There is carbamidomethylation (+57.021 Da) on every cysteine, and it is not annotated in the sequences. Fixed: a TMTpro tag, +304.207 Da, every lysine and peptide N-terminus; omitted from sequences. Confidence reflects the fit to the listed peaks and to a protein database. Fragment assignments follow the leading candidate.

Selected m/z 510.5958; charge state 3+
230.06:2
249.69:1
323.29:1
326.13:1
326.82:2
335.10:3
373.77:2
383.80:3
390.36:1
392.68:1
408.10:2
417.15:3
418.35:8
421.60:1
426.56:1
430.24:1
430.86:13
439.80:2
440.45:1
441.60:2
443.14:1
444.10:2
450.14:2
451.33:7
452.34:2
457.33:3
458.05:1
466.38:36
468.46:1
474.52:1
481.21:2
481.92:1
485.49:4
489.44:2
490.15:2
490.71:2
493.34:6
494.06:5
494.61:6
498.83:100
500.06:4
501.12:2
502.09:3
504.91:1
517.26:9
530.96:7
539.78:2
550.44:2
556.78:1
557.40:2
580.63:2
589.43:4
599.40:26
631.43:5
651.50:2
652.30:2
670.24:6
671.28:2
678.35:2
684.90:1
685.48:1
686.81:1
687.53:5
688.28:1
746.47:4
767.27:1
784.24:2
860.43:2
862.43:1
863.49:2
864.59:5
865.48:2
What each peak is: 335.10 -> y2 | 599.40 -> y4 | 670.24 -> y5 | 418.35 -> b1 | 631.43 -> b3 | 746.47 -> b4 | 860.43 -> b5 | 430.86 -> b5(2+) | 466.38 -> b6(2+) | 678.35 -> b9(2+) | 652.30 -> y5-H2O | 517.26 -> b2 or b7(2+) | 671.28 -> y5+i
Proposed sequence: IVNDNATYCR [high, 99%]
Elemental formula: C58[13C]7H105N17[15N]2O21S
Precursor mass error: +1.8 ppm
Explained intensity: 34%
Cleavages seen: 7 of 9
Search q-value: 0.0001
Protein match: Nucleolar protein 56 (Nop56, Q9D6Z1)
Residues: 203-212
Protein's organism: Mus musculus
Order not shown by the fragments: V2-N3, T7-Y8

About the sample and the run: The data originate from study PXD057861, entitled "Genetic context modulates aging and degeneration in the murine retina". Sample origin: Mus musculus. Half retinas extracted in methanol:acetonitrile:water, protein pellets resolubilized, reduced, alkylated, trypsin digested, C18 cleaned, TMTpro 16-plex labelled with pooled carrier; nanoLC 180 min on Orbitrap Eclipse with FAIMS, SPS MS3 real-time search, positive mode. Recorded for this sample: material: retina; mixed conditions: nine mouse strains at 4, 12 and 18 months, both sexes, plus pooled carrier channel. Digestion enzyme: trypsin. Note that the data were acquired on Orbitrap Eclipse with CID fragmentation. Fragments were measured at unit resolution, so match them within 0.5 m/z.